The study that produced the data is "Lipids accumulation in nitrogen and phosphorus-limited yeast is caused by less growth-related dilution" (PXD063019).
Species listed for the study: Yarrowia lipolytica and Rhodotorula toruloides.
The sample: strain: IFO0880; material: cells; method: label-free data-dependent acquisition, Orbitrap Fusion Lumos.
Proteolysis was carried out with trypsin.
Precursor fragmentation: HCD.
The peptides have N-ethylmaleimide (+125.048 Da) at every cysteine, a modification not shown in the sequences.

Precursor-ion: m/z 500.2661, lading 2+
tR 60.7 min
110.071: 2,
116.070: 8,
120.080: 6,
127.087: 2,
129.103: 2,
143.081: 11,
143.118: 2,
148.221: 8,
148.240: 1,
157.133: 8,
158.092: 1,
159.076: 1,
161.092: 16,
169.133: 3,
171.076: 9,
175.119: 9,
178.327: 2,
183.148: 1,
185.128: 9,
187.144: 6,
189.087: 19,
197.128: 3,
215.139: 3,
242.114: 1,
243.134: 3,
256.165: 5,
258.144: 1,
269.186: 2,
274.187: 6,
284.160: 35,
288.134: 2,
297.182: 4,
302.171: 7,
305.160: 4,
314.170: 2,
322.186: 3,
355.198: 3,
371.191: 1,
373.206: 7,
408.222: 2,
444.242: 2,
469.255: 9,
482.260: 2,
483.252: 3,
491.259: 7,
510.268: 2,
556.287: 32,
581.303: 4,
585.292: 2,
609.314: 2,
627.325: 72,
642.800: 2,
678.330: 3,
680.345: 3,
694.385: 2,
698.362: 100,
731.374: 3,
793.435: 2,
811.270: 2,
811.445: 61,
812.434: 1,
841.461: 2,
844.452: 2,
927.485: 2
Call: STLAASFFR, probability 99%
Mods: none
Elemental formula: C46H70N12O13
Calculated monoisotopic mass: 998.5185 Da
Mass error: -0.9 ppm
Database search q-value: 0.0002
Observed mass: 998.518 Da
Residues the ladder does not order: S1-T2
Ion assignments: 120.080 imm F, 143.081 int(AA), 157.133 int(LA-CO), 158.092 y1-NH3, 159.076 int(AS), 161.092 a2, 171.076 b2-H2O, 175.119 y1, 185.128 int(LA), 187.144 int(TL-CO), 189.087 b2, 197.128 int(TL-H2O), 215.139 int(TL), 256.165 int(LAA), 284.160 b3-H2O, 302.171 b3, 305.160 y2-NH3, 322.186 y2, 355.198 b4-H2O, 373.206 b4, 444.242 b5, 469.255 y3, 491.259 precursor-H2O(2+), 556.287 y4, 609.314 y5-H2O, 627.325 y5, 680.345 y6-H2O, 698.362 y6, 793.435 y7-H2O, 811.445 y7